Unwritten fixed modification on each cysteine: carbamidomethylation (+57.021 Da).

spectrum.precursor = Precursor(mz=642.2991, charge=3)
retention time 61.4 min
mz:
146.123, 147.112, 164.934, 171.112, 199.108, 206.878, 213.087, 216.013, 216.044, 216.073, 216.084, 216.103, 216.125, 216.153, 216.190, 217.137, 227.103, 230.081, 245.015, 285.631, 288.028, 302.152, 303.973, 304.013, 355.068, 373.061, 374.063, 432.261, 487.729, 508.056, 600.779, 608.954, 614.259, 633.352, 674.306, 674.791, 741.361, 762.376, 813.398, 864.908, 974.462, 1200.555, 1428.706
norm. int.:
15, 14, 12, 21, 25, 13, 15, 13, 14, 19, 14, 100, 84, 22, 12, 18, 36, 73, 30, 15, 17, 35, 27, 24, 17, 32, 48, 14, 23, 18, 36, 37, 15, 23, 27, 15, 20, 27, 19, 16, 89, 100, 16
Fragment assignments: 147.112 = y1 +K, 762.376 = y6, 974.462 = y8 +PD, 487.729 = y8++, 1200.555 = y10 +PE, 600.779 = y10++, 674.306 = y11++ +M[Oxidation], 171.112 = b2 +LG, 302.152 = b3 +M, 614.259 = internal PDTHY
Ranked matches:
  LGMLYM[Oxidation]PEPDTHYVDK - highly likely
Calculated monoisotopic mass: 1923.8747 Da
Intensity explained: 31%
Bond coverage: 7 of 15
Source protein: NADH dehydrogenase [ubiquinone] 1 alpha subcomplex subunit 10, mitochondrial (ndufa10, Q6PBM0)
Position in protein: 81-96
Precursor neutral mass: 1923.875 Da

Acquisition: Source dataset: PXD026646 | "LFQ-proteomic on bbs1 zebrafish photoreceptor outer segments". Biological source: Danio rerio. Sample conditions: material: photoreceptor outer segments (retina); genotype: bbs1 knockout; time: adult, 5 months; extract: sucrose gradient enriched outer segments. Peptides were generated by digestion with trypsin. Instrument used: Q Exactive HF. Fragmentation used: HCD.